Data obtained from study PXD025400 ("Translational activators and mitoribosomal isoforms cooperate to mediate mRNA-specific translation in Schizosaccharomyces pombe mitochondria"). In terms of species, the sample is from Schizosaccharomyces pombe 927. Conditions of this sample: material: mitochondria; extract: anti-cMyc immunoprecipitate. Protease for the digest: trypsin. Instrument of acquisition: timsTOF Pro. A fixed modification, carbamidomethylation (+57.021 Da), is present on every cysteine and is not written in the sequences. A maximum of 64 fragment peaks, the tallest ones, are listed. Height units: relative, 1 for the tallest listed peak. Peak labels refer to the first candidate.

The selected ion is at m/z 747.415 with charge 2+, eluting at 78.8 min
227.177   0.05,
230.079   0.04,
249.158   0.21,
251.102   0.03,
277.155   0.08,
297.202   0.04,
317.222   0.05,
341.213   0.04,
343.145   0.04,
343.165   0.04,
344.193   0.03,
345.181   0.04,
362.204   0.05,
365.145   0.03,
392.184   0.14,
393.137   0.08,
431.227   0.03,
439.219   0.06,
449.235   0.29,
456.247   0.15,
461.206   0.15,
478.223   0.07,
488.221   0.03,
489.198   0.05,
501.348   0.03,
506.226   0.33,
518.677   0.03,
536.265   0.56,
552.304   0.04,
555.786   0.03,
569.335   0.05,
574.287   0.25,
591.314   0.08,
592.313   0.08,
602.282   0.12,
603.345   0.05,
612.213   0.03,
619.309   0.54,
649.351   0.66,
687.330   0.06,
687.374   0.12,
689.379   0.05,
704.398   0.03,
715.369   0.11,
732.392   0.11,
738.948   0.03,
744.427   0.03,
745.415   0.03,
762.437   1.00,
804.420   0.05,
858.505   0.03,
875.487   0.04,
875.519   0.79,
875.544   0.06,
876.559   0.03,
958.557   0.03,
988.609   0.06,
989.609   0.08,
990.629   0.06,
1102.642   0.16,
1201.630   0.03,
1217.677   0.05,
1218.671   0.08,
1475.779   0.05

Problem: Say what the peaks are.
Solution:
362.204 y3 +QSK
449.235 y4 +S
536.265 y5 +S
649.351 y6 +L
762.437 y7 +L
875.519 y8 +I
988.609 y9 +L
1102.642 y10 +N
1217.677 y11 +D
277.155 b2 +LY
392.184 b3 +D
506.226 b4 +N
619.309 b5 +L
732.392 b6 +I
958.557 b8 +LL
344.193 y3-H2O
345.181 y3-NH3
431.227 y4-H2O
744.427 y7-H2O
745.415 y7-NH3
489.198 b4-NH3
602.282 b5-NH3
715.369 b6-NH3
249.158 a2
591.314 a5
704.398 a6
227.177 int(LI)
230.079 int(DN)
456.247 int(DNLI)
1218.671 y11 isotope

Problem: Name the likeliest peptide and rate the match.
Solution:
#1 LYDNLILLSSQSK - very high, 99%

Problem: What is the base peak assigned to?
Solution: Assignment for m/z 762.437: y7, i.e. the last 7 residues (LLSSQSK), charge 1+.